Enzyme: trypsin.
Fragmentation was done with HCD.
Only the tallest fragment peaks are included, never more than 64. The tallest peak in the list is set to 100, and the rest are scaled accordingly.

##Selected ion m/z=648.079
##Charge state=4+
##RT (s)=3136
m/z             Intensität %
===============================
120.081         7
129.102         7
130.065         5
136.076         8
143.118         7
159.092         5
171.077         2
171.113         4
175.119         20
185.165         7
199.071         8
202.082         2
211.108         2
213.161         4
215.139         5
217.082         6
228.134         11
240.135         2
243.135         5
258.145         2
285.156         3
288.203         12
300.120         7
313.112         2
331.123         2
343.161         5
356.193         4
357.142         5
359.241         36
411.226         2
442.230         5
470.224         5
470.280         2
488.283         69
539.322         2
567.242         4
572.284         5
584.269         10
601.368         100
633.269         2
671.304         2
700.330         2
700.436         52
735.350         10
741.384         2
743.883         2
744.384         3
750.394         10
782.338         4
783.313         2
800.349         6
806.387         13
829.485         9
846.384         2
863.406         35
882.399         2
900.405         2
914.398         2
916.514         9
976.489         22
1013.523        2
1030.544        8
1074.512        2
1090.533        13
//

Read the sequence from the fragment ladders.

Precursor m/z 648.079, charge 4+, neutral mass 2588.287 Da.

y ladder, starting at 19.018 for water plus a proton, read from the C-terminus:
y1 175.119: +156.101 = R
y2 288.203: +113.084 = L/I
y3 359.241: +71.038 = A
y4 488.283: +129.042 = E
y5 601.368: +113.085 = L/I
y6 700.436: +99.068 = V
y7 829.485: +129.049 = E
y8 916.514: +87.029 = S
y9 1030.544: +114.030 = N
Whole peptide (MH+) minus the last y ion: 1558.75 = unidentified residues

The b-ion series, read from the N-terminus, with a start of 1.007 (one proton):
b2 258.145: +257.138 = possibly E + K, or R + T (order not shown)
b4 572.284: +314.139 = possibly Q + W (order not shown)
b5 735.350: +163.066 = Y
b6 806.387: +71.037 = A
b7 863.406: +57.019 = G
b8 976.489: +113.083 = L/I
b9 1090.533: +114.044 = N

Joining the ladders at b 1090.533 and y 1030.544: 469.22 = unidentified residues

Sequence with mass gaps: <257.138><314.139>YAGLN<469.22>NSEVLEALR. Any L could be I.

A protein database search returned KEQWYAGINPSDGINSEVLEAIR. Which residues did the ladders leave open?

257.138 Da is KE, whose residues add up to 257.138.
314.139 Da is QW, whose residues add up to 314.138.
469.22 Da is PSDGI, whose residues add up to 469.217.
The peptide's calculated mass is 2588.287 Da.

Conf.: secure
Ion assignments:
  601.368 y5
  488.283 y4
  700.436 y6
  359.241 y3
  863.406 b7
  976.489 b8
  175.119 y1
  1090.533 b9
  806.387 b6
  288.203 y2
  228.134 internal-IN
  584.269 internal-PSDGIN
  750.394 y14^2
  735.350 b5
  829.485 y7
  916.514 y8
  1030.544 y9
  136.076 imm(Y)
  199.071 internal-SE-H2O
  185.165 internal-VL-CO
  143.118 internal-GI-CO
  300.120 internal-PSD
  217.082 internal-SE
  243.135 internal-LE
  470.224 internal-PSDGI
  159.092 imm(W)
  357.142 internal-PSDG
  215.139 internal-LE-CO
  572.284 b4
  171.113 internal-GI
  213.161 internal-VL
  356.193 internal-AGIN
  285.156 internal-GIN
  1013.523 y9-NH3
  846.384 b7-NH3
  741.384 y14-H2O^2
  202.082 internal-NS
  258.145 b2
  331.123 internal-NSE
  240.135 b2-H2O
  313.112 internal-NSE-H2O